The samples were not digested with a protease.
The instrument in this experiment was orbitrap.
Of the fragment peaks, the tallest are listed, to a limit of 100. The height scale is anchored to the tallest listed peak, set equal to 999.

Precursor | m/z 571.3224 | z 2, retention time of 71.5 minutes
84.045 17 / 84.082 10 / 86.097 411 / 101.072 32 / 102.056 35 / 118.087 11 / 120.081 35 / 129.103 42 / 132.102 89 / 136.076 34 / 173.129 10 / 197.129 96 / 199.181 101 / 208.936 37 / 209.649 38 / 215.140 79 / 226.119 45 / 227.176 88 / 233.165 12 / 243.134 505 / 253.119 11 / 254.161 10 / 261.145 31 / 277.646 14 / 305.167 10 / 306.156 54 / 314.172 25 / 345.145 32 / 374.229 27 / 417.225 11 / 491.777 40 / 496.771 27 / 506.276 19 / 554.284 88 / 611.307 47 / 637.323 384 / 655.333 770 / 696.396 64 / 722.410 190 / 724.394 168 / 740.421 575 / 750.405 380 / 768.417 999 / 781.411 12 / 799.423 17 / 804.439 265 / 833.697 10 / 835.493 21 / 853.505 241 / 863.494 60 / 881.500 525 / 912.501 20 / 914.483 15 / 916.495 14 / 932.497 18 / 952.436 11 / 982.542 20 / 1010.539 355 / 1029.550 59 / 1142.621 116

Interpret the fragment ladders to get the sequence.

The precursor is at m/z 571.3224, its charge is 2+, and its neutral mass is 1140.630 Da.

y series (read from the C-terminus; start 19.018, water plus a proton):
y1 132.102: +113.084 = L/I
y2 261.145: +129.043 = E
y3 374.229: +113.084 = L/I
From the final y ion to the full peptide (MH+): 767.41 = a gap, not read here

The b-ion series, read from the N-terminus, with a start of 1.007 (one proton):
b2 254.161: +253.154 = a gap that fits P + R (order open)
b3 417.225: +163.064 = Y
b4 554.284: +137.059 = H
b5 655.333: +101.049 = T
b6 768.417: +113.084 = L/I
b7 881.500: +113.083 = L/I
b8 1010.539: +129.039 = E
From the last b ion to the whole peptide (MH+, less water): 113.09 = L/I

These singly charged ions give only part of the sequence: {253.154}YHTLLEL. I and L are not distinguished.

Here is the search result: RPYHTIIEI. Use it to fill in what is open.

253.154 = RP (calculated 253.154)
Peptide mass: 1140.629 Da (calculated).

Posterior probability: 99%
Peak assignments:
84.05	imm. E-H2O
86.10	imm. L/I
102.06	imm. E
132.10	y1
136.08	imm. Y
197.13	internal-TI-H2O
199.18	internal-II-CO
215.14	internal-TI
227.18	internal-II
243.13	y2-H2O
254.16	b2
261.15	y2
277.65	b4++
374.23	y3
417.23	b3
496.77	b8-H2O++
554.28	b4
637.32	b5-H2O
655.33	b5
740.42	a6
750.41	b6-H2O
768.42	b6
853.51	a7
863.49	b7-H2O
881.50	b7
1010.54	b8